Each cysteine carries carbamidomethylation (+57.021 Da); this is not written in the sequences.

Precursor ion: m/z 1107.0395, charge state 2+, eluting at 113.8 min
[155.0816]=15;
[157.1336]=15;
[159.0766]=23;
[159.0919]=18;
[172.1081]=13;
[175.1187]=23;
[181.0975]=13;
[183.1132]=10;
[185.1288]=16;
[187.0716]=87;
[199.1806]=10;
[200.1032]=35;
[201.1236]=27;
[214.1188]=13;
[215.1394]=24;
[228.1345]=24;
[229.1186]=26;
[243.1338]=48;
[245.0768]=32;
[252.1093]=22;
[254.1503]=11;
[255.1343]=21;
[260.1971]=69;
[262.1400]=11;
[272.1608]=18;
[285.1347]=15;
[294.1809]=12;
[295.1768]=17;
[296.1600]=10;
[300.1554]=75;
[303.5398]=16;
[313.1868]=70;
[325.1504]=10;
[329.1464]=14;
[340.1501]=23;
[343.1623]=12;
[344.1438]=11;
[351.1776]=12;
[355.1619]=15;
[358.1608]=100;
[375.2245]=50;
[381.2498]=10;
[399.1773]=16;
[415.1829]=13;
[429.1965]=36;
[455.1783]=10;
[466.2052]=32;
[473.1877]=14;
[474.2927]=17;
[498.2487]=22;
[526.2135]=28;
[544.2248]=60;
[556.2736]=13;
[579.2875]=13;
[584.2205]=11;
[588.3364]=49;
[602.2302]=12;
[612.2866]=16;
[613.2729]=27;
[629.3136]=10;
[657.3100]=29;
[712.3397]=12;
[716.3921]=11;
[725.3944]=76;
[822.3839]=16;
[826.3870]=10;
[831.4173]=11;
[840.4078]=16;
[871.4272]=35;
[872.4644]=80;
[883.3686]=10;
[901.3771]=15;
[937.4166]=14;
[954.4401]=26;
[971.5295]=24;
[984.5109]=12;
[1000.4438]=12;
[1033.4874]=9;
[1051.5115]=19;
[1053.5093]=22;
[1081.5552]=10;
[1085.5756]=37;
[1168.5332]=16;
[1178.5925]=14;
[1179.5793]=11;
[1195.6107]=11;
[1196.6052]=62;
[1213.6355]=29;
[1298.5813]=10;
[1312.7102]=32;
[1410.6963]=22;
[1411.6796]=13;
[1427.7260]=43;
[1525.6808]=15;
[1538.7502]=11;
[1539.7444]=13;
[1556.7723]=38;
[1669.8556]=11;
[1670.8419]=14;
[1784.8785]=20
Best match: DALEDLEDVQNVFHNVDLK
Posterior probability: 99%
Chemical formula: C96H149N25O35; Matched intensity: 67%; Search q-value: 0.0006; Termini: one end was not made by the enzyme
Marked peaks:
internal AL-CO: 157.1336
a2: 159.0766
internal AL: 185.1288
b2: 187.0716
internal DL-CO: 201.1236
internal NV: 214.1188
internal LE-CO: 215.1394
internal VQ: 228.1345
internal DL: 229.1186
internal LE: 243.1338
internal ED: 245.0768
internal HN: 252.1093
y2: 260.1971
a3: 272.1608
internal FH: 285.1347
b3: 300.1554
internal NVD: 329.1464
internal LED-H2O: 340.1501
internal DVQ: 343.1623
internal EDV: 344.1438
internal HNV: 351.1776
internal LED: 358.1608
y3: 375.2245
internal FHN: 399.1773
b4: 429.1965
internal HNVD: 466.2052
internal DLED: 473.1877
y4: 474.2927
internal NVFH: 498.2487
b5-H2O: 526.2135
b5: 544.2248
y5: 588.3364
a6: 629.3136
b6: 657.3100
y6: 725.3944
y7: 872.4644
b8-H2O: 883.3686
b8: 901.3771
y8: 971.5295
b9: 1000.4438
y9: 1085.5756
y10-NH3: 1196.6052
y10: 1213.6355
y11: 1312.7102
y12-NH3: 1410.6963
y12: 1427.7260
y13-H2O: 1538.7502
y13-NH3: 1539.7444
y13: 1556.7723
y14: 1669.8556
y15: 1784.8785

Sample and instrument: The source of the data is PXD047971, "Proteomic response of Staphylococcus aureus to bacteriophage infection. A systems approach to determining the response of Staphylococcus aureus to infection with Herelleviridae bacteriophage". Species of origin: Staphylococcus aureus. Sample details: strain: SA191REV (sequence type 239); material: cells; medium: LB. The protein sample was treated with trypsin for digestion. Spectrometer: Q Exactive HF.